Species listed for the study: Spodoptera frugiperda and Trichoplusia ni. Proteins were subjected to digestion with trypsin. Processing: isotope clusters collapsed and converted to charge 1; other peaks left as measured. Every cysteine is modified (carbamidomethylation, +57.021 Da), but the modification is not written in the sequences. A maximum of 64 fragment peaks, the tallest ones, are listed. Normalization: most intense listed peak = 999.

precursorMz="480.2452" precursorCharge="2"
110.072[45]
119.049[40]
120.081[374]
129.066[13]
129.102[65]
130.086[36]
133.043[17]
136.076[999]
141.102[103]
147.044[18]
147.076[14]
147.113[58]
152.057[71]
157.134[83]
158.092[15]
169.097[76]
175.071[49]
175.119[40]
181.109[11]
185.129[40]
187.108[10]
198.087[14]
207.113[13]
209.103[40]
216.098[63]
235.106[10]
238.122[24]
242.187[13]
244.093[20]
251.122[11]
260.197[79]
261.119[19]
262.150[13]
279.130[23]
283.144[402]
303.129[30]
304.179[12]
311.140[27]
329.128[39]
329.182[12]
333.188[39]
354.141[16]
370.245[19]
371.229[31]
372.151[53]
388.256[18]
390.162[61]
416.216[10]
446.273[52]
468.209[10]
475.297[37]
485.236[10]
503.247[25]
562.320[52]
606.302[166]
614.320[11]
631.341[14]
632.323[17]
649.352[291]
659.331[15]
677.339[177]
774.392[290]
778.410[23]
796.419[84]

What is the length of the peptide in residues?
Length: 8 residues.

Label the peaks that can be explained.
| m/z | ion |
|---|---|
| 147.113 | y1 |
| 260.197 | y2 |
| 388.256 | y3 |
| 562.320 | y5 |
| 649.352 | y6 |
| 796.419 | y7 |
| 311.140 | b2 |
| 129.102 | y1-H2O |
| 130.086 | y1-NH3 |
| 242.187 | y2-H2O |
| 370.245 | y3-H2O |
| 371.229 | y3-NH3 |
| 631.341 | y6-H2O |
| 632.323 | y6-NH3 |
| 778.410 | y7-H2O |
| 283.144 | a2 |
| 147.076 | SS-CO internal |
| 175.071 | SS internal |
| 198.087 | SQ-H2O internal |
| 207.113 | FS-CO internal |
| 216.098 | SQ internal |
| 235.106 | FS internal |
| 303.129 | SSQ internal |
| 329.182 | SQL internal |
| 390.162 | SSSQ internal |
| 416.216 | SSQL internal |
| 120.081 | imm(F) |
| 136.076 | imm(Y) |

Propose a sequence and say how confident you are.
YFSSSQLK, almost certain

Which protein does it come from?
Constitutive coactivator of PPAR-gamma-like protein 1 isoform X11 (LOC118262160, A0A9R0E2I7, Spodoptera frugiperda), residues 185 to 192 (shared; other genes: 2).

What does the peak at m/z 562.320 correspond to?
m/z 562.320 is identified as y5, representing the last 5 residues (SSQLK), charge 1+.

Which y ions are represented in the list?
y1, y2, y3, y5, y6 and y7.